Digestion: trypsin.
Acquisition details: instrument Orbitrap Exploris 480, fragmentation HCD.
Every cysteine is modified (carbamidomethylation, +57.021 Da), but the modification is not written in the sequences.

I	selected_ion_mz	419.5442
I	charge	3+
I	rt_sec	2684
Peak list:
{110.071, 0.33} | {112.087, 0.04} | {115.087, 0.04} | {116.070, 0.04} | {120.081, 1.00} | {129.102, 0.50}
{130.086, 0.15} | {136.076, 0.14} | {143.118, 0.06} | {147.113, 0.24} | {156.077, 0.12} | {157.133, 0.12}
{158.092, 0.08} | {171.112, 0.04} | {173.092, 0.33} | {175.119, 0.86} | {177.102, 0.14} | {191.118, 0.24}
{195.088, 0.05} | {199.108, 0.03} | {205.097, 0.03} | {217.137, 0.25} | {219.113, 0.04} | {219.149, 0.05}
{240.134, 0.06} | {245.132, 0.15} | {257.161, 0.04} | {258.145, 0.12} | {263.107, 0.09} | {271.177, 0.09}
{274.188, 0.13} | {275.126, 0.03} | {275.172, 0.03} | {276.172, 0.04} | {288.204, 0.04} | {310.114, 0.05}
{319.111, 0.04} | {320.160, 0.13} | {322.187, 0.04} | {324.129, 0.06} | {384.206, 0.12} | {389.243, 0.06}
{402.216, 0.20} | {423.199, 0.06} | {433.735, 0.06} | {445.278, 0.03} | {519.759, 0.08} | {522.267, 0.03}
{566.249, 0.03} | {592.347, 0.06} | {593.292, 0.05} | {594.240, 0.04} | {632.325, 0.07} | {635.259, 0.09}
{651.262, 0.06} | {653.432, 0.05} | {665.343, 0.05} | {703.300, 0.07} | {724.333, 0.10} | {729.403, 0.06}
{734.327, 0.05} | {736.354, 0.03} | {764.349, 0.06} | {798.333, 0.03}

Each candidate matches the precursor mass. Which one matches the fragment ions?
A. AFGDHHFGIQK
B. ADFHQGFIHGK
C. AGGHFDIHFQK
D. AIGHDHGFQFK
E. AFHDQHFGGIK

A, sequence AFGDHHFGIQK.

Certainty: 0.99
Ion assignments: 147.113 is y1, 275.172 is y2, 445.278 is y4, 592.347 is y5, 729.403 is y6, 433.735 is y7^2+, 519.759 is y9^2+, 593.292 is y10^2+, 219.113 is b2, 129.102 is y1-18, 130.086 is y1-17, 257.161 is y2-18, 258.145 is y2-17, 191.118 is a2, 310.114 is int. GDH, 110.071 is imm(H), 120.081 is imm(F)